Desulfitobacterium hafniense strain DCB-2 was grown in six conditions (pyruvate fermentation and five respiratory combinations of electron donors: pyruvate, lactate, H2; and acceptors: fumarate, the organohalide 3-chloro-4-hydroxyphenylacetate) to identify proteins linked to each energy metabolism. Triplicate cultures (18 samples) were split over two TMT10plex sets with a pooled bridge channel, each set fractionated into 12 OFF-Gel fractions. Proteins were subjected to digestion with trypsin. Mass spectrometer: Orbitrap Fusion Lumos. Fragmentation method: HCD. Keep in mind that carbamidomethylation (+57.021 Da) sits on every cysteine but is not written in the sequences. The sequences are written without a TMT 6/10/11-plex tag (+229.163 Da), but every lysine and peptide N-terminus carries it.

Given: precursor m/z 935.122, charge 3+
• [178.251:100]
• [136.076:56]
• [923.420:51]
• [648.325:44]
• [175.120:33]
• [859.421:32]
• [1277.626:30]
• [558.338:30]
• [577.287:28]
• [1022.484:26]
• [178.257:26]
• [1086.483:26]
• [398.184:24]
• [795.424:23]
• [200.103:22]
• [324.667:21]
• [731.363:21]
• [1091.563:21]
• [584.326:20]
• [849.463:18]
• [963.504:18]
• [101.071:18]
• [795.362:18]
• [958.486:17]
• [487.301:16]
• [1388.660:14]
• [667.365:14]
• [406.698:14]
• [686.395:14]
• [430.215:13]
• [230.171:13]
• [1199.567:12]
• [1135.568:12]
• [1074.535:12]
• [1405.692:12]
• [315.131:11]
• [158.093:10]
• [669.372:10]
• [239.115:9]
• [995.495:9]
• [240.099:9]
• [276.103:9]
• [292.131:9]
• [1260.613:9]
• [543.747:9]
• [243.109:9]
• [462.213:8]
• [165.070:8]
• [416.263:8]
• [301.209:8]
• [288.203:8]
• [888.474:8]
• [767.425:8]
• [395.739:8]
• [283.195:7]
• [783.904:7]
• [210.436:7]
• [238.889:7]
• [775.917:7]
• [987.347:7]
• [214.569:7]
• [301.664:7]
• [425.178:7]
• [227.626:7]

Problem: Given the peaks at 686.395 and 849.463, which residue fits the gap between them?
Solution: Peak-to-peak difference 163.068; matches tyrosine (Y), residue mass 163.063.

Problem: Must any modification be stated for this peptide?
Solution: Yes: oxidation on M2 and oxidation on M5.

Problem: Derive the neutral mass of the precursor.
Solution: The expression (m/z − 1.00728) × 3 evaluates to 2802.344 Da.

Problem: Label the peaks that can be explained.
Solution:
175.12  y1
288.20  y2
416.26  y3
487.30  y4
558.34  y5
686.40  y6
849.46  y7
963.50  y8
1091.56  y9
1277.63  y11
1405.69  y12
301.21  b1
577.29  b3
648.33  b4
795.36  b5
923.42  b6
1086.48  b7
1199.57  b8
158.09  y1-NH3
669.37  y6-NH3
1074.54  y9-NH3
1388.66  y12-NH3
584.33  b4-CH4SO
731.36  b5-CH4SO
859.42  b6-CH4SO
1022.48  b7-CH4SO
1135.57  b8-CH4SO
200.10  int(AQ)
243.11  int(QN)
276.10  int(M[+15.9949]Q)
292.13  int(QY)
315.13  int(QGE)
101.07  imm. Q
136.08  imm. Y
230.17  cleaved tag

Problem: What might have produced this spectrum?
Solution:
1. AM[+15.9949]EAM[+15.9949]QYLAQQGEQNYQAAQIR [0.99]

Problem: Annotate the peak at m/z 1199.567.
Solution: m/z 1199.567 is identified as b8, representing the first 8 residues (AMEAMQYL), charge 1+.